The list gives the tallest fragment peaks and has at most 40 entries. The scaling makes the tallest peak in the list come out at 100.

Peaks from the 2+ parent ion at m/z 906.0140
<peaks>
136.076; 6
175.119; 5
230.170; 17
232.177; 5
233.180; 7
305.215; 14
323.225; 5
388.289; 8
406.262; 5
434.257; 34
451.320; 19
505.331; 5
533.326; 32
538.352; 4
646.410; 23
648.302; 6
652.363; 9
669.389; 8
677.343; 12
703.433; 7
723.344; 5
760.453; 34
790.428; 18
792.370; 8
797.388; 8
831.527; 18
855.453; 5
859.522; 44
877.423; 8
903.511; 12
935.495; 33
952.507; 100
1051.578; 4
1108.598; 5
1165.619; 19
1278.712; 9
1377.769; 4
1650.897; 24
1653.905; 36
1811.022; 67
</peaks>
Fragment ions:
- 952.507: y5
- 1811.022: parent
- 859.522: b6
- 434.257: b1
- 760.453: b5
- 533.326: b2
- 646.410: b3
- 1165.619: y8
- 451.320: y1
- 831.527: a6
- 305.215: tag ion
- 652.363: y2-NH3
- 1278.712: y9
- 669.389: y2
- 703.433: b4
- 505.331: a2
- 406.262: a1
- 1108.598: y7
- 855.453: y4
- 1377.769: y10
- 1051.578: y6
Sequence: (tmtpro)-EVIGGVPGEW(diox)K(tmtpro) - 90%
Modifications: a TMTpro tag on the N-terminus, dioxidation on W10 and a TMTpro tag on K11
Molecular formula: C70[13C]14H133N15[15N]4O24
Intensity explained: 67%
Backbone bonds with an ion: 9 of 10
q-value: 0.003
Order taken from the database: G8-E9

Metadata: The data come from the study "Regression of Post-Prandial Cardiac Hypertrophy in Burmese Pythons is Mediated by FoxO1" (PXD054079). The biological material was derived from Python bivittatus. Experimental condition: material: heart ventricle tissue; mixed: pooled feeding timepoints (TMT multiplex). Proteolysis was carried out with trypsin. Measured on Q Exactive HF-X. Fragment m/z values are singly charged equivalents where a charge could be assigned, and as recorded otherwise.